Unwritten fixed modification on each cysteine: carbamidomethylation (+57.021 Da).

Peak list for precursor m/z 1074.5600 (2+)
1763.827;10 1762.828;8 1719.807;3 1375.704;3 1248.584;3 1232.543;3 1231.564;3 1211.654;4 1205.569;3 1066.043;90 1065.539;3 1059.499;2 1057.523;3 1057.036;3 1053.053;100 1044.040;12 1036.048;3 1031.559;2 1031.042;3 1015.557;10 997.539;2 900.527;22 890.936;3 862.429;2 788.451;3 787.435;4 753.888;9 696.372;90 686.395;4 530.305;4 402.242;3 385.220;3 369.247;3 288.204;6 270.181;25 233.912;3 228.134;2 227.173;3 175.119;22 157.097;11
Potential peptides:
* [Carbamyl]-LLVGSEDYGRDLTGVQNLR (prob. 99%)
Modified residues: carbamylation on the N-terminus | Chemical formula: C91H150N28O32 | Monoisotopic mass: 2147.0971 Da | Precursor error: +3.9 ppm | Bond coverage: 13 of 18 | Protein: Spectrin alpha chain, non-erythrocytic 1 (SPTAN1, Q13813) | Protein's organism: Homo sapiens | Measured neutral mass: 2147.105 Da | Order not shown by the fragments: G4-E6, Y8-R10, G14-V15
Peak annotations: b1 (157.097), y1 (175.119), int(VQ) (228.134), b2 (270.181), y2 (288.204), b3 (369.247), y3-17 (385.220), y3 (402.242), y4 (530.305), y6 (686.395), y12^2 (696.372), y13^2 (753.888), y7 (787.435), y8 (900.527), y9-18 (997.539), y9 (1015.557), prec-18^2 (1065.539), prec-17^2 (1066.043), y11-17 (1211.654), b11-17 (1231.564), b11 (1248.584), y16-17 (1762.828), y16-17 iso1 (1763.827)

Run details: The sample comes from Homo sapiens. Recorded for this sample: material: lung tissue; clinical group: lung squamous cell carcinoma tumor; method: label-free LC-MS/MS, Q Exactive, basic reversed-phase fractionation; fraction: bRPLC fraction 12. The protease used was trypsin. The method of fragmentation was HCD.